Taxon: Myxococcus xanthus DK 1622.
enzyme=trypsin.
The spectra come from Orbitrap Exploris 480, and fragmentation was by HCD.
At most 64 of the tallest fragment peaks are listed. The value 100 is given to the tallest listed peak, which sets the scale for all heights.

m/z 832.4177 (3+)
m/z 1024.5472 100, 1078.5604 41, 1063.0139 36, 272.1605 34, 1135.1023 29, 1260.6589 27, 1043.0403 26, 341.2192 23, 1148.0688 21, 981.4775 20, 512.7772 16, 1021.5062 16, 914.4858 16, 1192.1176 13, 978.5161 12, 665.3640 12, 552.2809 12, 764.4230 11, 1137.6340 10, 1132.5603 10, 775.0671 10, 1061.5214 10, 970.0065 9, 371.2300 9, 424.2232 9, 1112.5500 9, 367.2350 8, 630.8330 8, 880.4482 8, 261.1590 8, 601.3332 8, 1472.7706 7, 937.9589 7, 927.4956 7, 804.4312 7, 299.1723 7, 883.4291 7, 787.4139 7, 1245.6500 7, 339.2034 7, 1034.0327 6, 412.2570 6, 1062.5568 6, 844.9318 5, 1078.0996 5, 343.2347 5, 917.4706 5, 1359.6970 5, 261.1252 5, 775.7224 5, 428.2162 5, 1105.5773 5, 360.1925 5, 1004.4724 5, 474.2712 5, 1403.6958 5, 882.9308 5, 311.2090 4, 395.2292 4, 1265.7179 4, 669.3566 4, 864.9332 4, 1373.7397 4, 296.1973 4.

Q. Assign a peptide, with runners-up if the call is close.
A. {"TVAVYSDADAELPFVKEADEAVR": "confident, 99%"}

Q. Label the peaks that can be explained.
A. 272.1605 = b3, 343.2347 = a4, 371.2300 = b4, 474.2712 = y4, 601.3332 = int. PFVKE, 630.8330 = y11 2+, 787.4139 = y14 2+, 844.9318 = y15 2+, 880.4482 = y16 2+, 917.4706 = y8, 937.9589 = y17 2+, 981.4775 = y18 2+, 1063.0139 = y19 2+, 1112.5500 = y20 2+, 1148.0688 = y21 2+, 1260.6589 = y11, 1373.7397 = y12
Likely interfering peptide: INLAEQGYDLNKIPYVIQYNK (3+, m/z 832.78): 341.2192 = b3, 412.2570 = b4, 424.2232 = y3, 552.2809 = y4, 665.3640 = y5, 669.3566 = b6, 927.4956 = y7, 1004.4724 = b9, 1024.5472 = y8, 1137.6340 = y9, 1359.6970 = b12, 1472.7706 = b13